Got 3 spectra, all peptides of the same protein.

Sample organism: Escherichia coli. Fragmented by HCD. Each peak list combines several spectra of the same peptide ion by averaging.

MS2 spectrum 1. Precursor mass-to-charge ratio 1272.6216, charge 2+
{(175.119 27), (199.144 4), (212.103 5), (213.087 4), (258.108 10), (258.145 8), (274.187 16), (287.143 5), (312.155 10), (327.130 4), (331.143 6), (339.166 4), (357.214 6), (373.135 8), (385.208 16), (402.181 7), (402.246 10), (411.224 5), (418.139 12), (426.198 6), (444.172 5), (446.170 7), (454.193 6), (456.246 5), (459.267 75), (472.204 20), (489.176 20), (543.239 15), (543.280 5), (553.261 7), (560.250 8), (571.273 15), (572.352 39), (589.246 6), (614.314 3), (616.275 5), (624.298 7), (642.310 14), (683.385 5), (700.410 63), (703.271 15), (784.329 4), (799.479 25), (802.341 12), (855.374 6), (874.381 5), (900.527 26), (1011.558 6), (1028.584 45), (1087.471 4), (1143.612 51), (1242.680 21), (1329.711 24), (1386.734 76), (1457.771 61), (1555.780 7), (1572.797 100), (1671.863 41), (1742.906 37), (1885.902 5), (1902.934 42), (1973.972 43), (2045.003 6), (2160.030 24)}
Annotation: 1572.797 y15, 1386.734 y13, 459.267 y4, 700.410 y6, 1457.771 y14, 1143.612 y10, 1028.584 y9, 1973.972 y19, 1902.934 y18, 1671.863 y16, 572.352 y5, 1742.906 y17, 175.119 y1, 900.527 y8, 799.479 y7, 2160.030 y21, 1329.711 y12, 1242.680 y11, 385.208 b4, 274.187 y2, 571.273 b6, 642.310 b7, 802.341 b8, 418.139 internal-N[Deamidated]AAC[Carbamidomethyl], 258.108 internal-N[Deamidated]AA, 402.246 y3, 258.145 a3, 402.181 internal-AC[Carbamidomethyl]AV, 553.261 b6-H2O, 446.170 internal-C[Carbamidomethyl]AVD, 1555.780 y15-NH3, 624.298 b7-H2O, 2045.003 y20, 357.214 a4, 1011.558 y9-NH3, 855.374 b9-H2O, 331.143 internal-C[Carbamidomethyl]AV, 683.385 y6-NH3, 543.280 a6, 1885.902 y18-NH3, 784.329 b8-H2O, 199.144 internal-VV, 1087.471 b11, 614.314 a7
First choice: GEVVN[Deamidated]AAC[Carbamidomethyl]AVDAGSVDQTVQLGQVR
Conf.: confident

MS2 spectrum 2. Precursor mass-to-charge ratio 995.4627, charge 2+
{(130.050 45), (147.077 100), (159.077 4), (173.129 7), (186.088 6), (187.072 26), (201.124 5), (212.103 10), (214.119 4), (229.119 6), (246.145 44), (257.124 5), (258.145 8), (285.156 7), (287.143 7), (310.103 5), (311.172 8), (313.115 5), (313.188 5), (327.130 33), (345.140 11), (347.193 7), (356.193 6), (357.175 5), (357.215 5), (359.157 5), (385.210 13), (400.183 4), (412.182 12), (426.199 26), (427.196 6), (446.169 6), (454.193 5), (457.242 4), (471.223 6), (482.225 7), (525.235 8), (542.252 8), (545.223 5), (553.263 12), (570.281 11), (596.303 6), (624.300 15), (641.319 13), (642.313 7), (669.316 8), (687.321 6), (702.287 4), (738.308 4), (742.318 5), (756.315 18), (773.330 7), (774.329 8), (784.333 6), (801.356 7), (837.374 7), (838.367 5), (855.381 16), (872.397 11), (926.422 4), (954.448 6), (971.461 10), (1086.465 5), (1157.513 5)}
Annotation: 147.077 y1, 130.050 y1-NH3, 246.145 y2, 327.130 internal-DQT-H2O, 187.072 b2, 624.300 b7-NH3, 641.319 b7, 385.210 b4, 553.263 b6-NH3, 872.397 b9, 570.281 b6, 345.140 internal-DQT, 971.461 b10, 258.145 a3, 482.225 b5-NH3, 801.356 b8, 285.156 internal-VNA, 173.129 internal-TV-CO, 347.193 y3, 642.313 b7 M+1, 186.088 internal-NA, 229.119 y2-NH3, 954.448 b10-NH3, 356.193 internal-VNAA, 784.333 b8-NH3, 446.169 internal-C[Carbamidomethyl]AVD, 359.157 internal-GSVD, 201.124 internal-TV, 357.175 internal-AVDA, 1157.513 b12, 313.188 internal-VVN, 357.215 a4, 257.124 internal-NAA, 457.242 y4-H2O, 214.119 internal-VN, 159.077 a2
First choice: GEVVNAAC[Carbamidomethyl]AVDAGSVDQTVQ
Conf.: confident

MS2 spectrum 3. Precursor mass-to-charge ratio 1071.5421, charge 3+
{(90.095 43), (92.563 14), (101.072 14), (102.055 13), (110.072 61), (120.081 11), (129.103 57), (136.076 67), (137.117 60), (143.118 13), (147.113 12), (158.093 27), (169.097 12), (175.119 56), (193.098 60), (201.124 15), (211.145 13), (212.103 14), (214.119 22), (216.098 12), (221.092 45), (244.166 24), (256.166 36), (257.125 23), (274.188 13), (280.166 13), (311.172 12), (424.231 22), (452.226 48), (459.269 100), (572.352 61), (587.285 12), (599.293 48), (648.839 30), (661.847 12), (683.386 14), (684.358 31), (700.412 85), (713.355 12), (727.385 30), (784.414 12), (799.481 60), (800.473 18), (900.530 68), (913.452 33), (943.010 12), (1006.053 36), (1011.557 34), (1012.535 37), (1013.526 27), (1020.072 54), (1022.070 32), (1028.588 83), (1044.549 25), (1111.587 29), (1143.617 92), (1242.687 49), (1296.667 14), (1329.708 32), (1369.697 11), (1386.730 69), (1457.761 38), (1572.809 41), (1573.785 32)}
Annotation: 459.269 y4, 1143.617 y10, 700.412 y6, 1028.588 y9, 1386.730 y13, 900.530 y8, 110.072 Imm-H, 572.352 y5, 799.481 y7, 175.119 y1, 1242.687 y11, 452.226 b5, 599.293 b6, 1572.809 y15, 1457.761 y14, 1012.535 b10, 1011.557 y9-NH3, 913.452 b9, 1329.708 y12, 684.358 b14++, 727.385 b7, 648.839 b13++, 1111.587 b11, 1013.526 b10 M+1, 158.093 y1-NH3, 257.125 internal-NAA, 214.119 internal-VN, 424.231 a5, 800.473 y7 M+1, 201.124 internal-TV, 101.072 Imm-Q, 1296.667 b13, 683.386 y6-NH3, 274.188 y2, 102.055 Imm-E, 216.098 b3, 784.414 b8, 120.081 Imm-F, 1369.697 y13-NH3
First choice: GGTVHFKGEVVNAACAVDAGSVDQTVQLGQVR
Conf.: confident

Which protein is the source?
Type-1 fimbrial protein, A chain (fimA, P04128).

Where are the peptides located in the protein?
GGTVHFKGEVVNAACAVDAGSVDQTVQLGQVR (30-61), GEVVNAACAVDAGSVDQTVQ (37-56), GEVVNAACAVDAGSVDQTVQLGQVR (37-61).

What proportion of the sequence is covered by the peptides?
covered=32; length=182 residues; coverage=18%